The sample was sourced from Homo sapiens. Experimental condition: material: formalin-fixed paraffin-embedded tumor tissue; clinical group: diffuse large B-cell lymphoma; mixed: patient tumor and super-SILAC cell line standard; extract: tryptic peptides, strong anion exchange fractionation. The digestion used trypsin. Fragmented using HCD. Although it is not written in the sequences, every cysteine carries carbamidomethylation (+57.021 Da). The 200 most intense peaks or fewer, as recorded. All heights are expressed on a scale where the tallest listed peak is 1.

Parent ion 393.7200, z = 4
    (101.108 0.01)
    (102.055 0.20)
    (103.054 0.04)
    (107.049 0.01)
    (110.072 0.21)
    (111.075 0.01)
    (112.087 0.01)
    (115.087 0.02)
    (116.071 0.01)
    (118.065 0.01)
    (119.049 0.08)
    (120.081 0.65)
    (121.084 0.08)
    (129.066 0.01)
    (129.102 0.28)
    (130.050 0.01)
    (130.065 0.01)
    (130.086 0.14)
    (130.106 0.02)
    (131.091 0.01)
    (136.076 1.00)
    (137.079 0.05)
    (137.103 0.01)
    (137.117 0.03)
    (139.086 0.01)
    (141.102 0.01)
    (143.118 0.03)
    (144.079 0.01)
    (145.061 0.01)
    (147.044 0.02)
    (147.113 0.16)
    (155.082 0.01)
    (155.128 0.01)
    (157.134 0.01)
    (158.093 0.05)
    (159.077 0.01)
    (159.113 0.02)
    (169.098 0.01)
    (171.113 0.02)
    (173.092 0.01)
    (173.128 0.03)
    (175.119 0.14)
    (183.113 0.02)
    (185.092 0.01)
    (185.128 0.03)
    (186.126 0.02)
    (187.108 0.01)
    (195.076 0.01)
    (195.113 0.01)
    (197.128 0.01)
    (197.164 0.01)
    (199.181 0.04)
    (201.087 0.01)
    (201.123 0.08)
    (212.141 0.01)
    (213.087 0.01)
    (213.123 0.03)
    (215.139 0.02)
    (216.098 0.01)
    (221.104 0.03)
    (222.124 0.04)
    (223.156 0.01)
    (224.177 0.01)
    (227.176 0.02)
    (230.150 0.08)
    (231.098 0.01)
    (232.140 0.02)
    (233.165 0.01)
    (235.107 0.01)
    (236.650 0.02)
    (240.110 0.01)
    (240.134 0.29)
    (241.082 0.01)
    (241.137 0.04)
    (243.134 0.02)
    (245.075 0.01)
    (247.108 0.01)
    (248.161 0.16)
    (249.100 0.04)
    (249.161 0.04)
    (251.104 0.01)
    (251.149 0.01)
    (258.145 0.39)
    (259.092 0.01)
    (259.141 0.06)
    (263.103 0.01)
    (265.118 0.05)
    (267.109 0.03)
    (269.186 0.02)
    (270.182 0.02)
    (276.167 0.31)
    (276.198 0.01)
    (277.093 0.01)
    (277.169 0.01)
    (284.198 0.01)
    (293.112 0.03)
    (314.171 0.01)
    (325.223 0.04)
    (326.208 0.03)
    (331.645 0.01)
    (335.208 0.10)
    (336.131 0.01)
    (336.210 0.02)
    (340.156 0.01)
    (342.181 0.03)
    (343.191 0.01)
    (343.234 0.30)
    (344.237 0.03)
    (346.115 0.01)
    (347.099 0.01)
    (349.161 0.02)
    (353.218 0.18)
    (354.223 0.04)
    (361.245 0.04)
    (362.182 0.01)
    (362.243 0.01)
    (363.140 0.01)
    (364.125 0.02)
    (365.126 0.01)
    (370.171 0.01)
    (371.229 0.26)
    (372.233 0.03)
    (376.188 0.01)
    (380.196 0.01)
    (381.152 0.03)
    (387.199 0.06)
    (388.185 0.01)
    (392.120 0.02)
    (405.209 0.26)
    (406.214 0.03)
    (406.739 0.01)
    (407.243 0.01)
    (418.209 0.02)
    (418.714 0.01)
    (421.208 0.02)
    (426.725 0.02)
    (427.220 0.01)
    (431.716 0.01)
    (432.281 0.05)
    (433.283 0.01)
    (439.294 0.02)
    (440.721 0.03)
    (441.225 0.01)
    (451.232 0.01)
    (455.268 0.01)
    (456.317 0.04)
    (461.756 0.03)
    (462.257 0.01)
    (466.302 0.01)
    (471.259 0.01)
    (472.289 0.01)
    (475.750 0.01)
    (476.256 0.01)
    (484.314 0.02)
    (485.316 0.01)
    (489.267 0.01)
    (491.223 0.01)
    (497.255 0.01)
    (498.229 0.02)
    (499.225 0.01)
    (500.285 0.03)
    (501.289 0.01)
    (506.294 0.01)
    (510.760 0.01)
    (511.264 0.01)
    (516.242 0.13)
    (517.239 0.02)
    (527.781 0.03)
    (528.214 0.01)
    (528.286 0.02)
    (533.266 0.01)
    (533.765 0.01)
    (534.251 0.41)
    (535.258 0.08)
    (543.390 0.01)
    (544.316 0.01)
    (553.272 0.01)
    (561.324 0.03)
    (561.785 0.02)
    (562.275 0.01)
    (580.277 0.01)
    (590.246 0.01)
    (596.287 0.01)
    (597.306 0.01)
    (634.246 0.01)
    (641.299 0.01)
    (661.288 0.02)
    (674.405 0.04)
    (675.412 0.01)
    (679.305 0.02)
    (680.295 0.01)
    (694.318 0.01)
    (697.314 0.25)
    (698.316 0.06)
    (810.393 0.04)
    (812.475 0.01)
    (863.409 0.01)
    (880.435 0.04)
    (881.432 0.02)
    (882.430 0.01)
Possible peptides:
1) EKLFNEHIEALTK (strong, 90%)
PTMs: none; Formula: C71H114N18O22; Calculated mass: 1570.8355 Da; Mass error: +9.8 ppm; Explained intensity: 46%; Residues whose order the peaks leave open: E1-K2, E6-H7
Ion assignments:
mz,ion
147.11,y1
248.16,y2
361.25,y3
432.28,y4
561.32,y5
674.41,y6
314.17,y8(3+)
527.78,y9(2+)
258.15,b2
371.23,b3
129.10,y1-18
130.09,y1-17
116.07,y2-17(2+)
461.76,y8-18(2+)
240.13,b2-18
353.22,b3-18
500.29,b4-18
880.44,b7-18
440.72,b7-18(2+)
561.79,b9-18(2+)
562.28,b9-17(2+)
597.31,b10-18(2+)
102.06,a1
230.15,a2
343.23,a3
157.13,AL-28 internal
173.09,EA-28 internal
185.13,AL internal
197.13,LT-18 internal
201.09,EA internal
215.14,LT internal
223.16,HI-28 internal
243.13,IE internal
249.10,EH-18 internal
251.15,HI internal
267.11,EH internal
363.14,NEH-18 internal
381.15,NEH internal
451.23,HIEA internal
101.11,imm K
110.07,imm H
120.08,imm F
111.08,imm H M+1
121.08,imm F M+1
131.09,y1-17 M+1
241.14,b2-18 M+1
344.24,a3 M+1
354.22,b3-18 M+1
372.23,b3 M+1
433.28,y4 M+1
441.23,b7-18(2+) M+1
462.26,y8-18(2+) M+1
501.29,b4-18 M+1
528.29,y9(2+) M+1
675.41,y6 M+1
881.43,b7-18 M+1
882.43,b7-18 M+2